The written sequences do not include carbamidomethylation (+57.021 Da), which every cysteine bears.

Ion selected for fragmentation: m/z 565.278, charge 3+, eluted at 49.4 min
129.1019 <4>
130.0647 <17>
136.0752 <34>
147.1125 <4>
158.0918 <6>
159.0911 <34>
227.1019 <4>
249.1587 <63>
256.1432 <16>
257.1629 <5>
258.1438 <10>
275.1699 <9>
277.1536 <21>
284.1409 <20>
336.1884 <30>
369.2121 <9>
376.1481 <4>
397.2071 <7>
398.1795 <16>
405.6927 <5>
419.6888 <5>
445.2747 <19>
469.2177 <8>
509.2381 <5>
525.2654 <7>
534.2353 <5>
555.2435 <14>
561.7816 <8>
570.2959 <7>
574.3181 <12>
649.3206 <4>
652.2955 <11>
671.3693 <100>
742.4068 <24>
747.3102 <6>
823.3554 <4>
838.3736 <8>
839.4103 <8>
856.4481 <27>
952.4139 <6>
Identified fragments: 147.1125: y1, 275.1699: y2, 445.2747: y4, 574.3181: y5, 671.3693: y6, 336.1884: y6²⁺, 742.4068: y7, 856.4481: y8, 570.2959: y10²⁺, 277.1536: b2, 555.2435: b4, 652.2955: b5, 838.3736: b6, 952.4139: b7, 129.1019: y1-H2O, 258.1438: y2-NH3, 561.7816: y10-NH3²⁺, 249.1587: a2, 227.1019: int. PE, 256.1432: int. PW-CO, 284.1409: int. PW, 376.1481: int. YDP, 397.2071: int. PEGI, 398.1795: int. PWN, 469.2177: int. PWNA, 525.2654: int. PEGIQ, 136.0752: Imm-Y, 159.0911: Imm-W
Call: YIYDPWNAPEGIQK, very strong
Formula: C80H112N18O23; Intensity explained: 87%; From protein: Cryptochrome-1 (CRY1, Q16526); Position in protein: 443-456; Precursor neutral mass: 1692.812 Da; Order taken from the database: Y1-I2, Y3-D4, G11-I12

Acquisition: Taxon: Homo sapiens. Peptides were produced with trypsin as the protease. The technique used to fragment the peptides was HCD.